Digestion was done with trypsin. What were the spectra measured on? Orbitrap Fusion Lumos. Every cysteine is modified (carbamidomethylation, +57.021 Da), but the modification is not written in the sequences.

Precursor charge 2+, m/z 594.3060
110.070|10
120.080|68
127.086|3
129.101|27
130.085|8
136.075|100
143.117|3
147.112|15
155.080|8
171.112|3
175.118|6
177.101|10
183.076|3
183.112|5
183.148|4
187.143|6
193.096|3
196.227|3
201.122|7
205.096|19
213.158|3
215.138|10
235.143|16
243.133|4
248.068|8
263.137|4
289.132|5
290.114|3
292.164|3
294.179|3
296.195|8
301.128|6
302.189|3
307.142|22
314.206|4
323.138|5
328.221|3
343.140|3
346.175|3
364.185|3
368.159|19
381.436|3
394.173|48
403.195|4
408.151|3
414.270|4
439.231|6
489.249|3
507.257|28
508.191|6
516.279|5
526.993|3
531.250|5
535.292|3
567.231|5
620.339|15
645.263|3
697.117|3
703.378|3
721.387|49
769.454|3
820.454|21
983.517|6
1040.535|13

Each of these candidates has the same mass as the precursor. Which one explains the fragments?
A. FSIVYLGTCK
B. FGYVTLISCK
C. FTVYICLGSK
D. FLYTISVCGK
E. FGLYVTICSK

B - FGYVTLISCK. Ion matches (b and y): 3 for A, 11 for B, 2 for C, 2 for D and 6 for E.

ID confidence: 0.99
Labelled peaks:
imm. F: 120.080
y1-H2O+: 129.101
y1-NH3+: 130.085
imm. Y: 136.075
y1+: 147.112
a2+: 177.101
int VT-H2O: 183.112
int TL-CO: 187.143
int VT: 201.122
b2+: 205.096
int TL: 215.138
int YV-CO: 235.143
int SC: 248.068
int YV: 263.137
y2-H2O+: 289.132
y2-NH3+: 290.114
int VTL-H2O: 296.195
y2+: 307.142
int VTL: 314.206
int TLI: 328.221
int YVT-H2O: 346.175
int YVT: 364.185
b3+: 368.159
y3+: 394.173
y4-H2O+: 489.249
y4+: 507.257
y5+: 620.339
y6-H2O+: 703.378
y6+: 721.387
y7+: 820.454
y8+: 983.517
y9+: 1040.535